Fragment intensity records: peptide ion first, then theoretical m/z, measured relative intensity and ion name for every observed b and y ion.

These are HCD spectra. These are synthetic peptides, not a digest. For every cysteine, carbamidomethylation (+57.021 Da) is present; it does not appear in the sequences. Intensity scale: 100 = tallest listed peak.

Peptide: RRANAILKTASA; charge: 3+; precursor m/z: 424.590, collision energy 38
157.108[5] b2++
177.087[79] y2+
192.627[1] b3++
248.124[4] y3+
249.648[9] b4++
285.167[35] b5++
313.210[2] b2+
341.709[89] b6++
349.172[1] y4+
384.247[46] b3+
398.251[90] b7++
462.299[100] b8++
477.267[2] y5+
512.822[9] b9++
548.341[6] b10++
569.327[6] b5+
590.351[3] y6+
682.411[15] b6+
795.495[14] b7+
923.590[1] b8+

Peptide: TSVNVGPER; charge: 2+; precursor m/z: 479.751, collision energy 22
175.119[4] y1+
189.087[27] b2+
288.155[6] b3+
336.177[2] y6++
385.711[26] y7++
401.214[15] y3+
402.198[17] b4+
429.227[5] y8++
458.236[100] y4+
501.267[23] b5+
557.304[27] y5+
558.288[7] b6+
655.341[2] b7+
671.347[60] y6+
770.416[28] y7+
857.448[4] y8+

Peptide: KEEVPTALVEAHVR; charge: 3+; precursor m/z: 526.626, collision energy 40
175.119[100] y1+
206.127[8] y3++
241.645[6] y4++
258.145[10] b2+
274.187[14] y2+
355.701[6] y6++
387.187[6] b3+
411.246[16] y3+
412.243[8] y7++
482.283[52] y4+
486.256[28] b4+
611.326[92] y5+
684.356[16] b6+
710.394[65] y6+
755.393[36] b7+
823.478[23] y7+
868.477[14] b8+
894.516[16] y8+
995.563[9] y9+
1092.616[9] y10+

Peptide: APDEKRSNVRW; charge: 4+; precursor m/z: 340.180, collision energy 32
169.097[2] b2+
205.097[4] y1+
284.124[4] b3+
361.198[13] y2+
397.207[2] y9+++
409.225[6] y6++
429.558[9] y10+++
460.267[8] y3+
473.272[41] y7++
537.794[42] y8++
574.310[5] y4+
595.307[100] y9++
661.342[15] y5+

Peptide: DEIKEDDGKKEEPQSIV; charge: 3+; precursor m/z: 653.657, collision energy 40
118.086[21] y1+
231.170[14] y2+
245.077[100] b2+
358.161[11] b3+
486.256[5] b4+
615.298[11] b5+
708.828[11] b12++
730.325[11] b6+
801.399[3] y7+
801.404[3] y14++
845.352[14] b7+
1030.469[4] b9+
1287.606[3] b11+
1416.649[3] b12+

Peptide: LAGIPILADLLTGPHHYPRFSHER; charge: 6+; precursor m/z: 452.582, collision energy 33
175.119[25] y1+
185.128[26] b2+
242.150[34] b3+
355.234[25] b4+
452.287[49] b5+
455.890[19] y10+++
464.741[17] y7++
488.241[18] y11+++
507.248[31] y12+++
540.931[100] y13+++
546.273[22] y8++
565.371[23] b6+
578.625[35] y14+++
614.802[62] y9++
616.320[15] y15+++
654.662[17] y16+++
678.342[12] y17+++
683.332[26] y10++
731.858[25] y11++
760.369[66] y12++
810.893[86] y13++
867.435[24] y14++

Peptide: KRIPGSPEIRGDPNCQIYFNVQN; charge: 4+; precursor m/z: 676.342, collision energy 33
133.061[100] y1+
261.119[48] y2+
285.203[4] b2+
320.200[5] b6++
360.188[5] y3+
368.727[2] b7++
398.287[3] b3+
433.248[5] b8++
436.246[11] b12+++
468.597[3] b13+++
474.231[2] y4+
506.611[25] b14+++
552.362[1] b5+
559.955[41] b15+++
567.841[5] b10++
596.352[2] b11++
602.641[52] b16+++
639.394[4] b6+
640.335[22] b17+++
653.865[78] b12++
694.690[4] b18+++
702.391[7] b13++
743.713[2] b19+++
759.413[49] b14++
781.727[2] b20+++
814.750[7] b21+++
839.428[11] b15++
865.489[4] b8+
903.457[67] b16++
959.999[55] b17++
1041.531[27] b18++
1115.065[5] b19++
1172.087[12] b20++
1221.621[2] b21++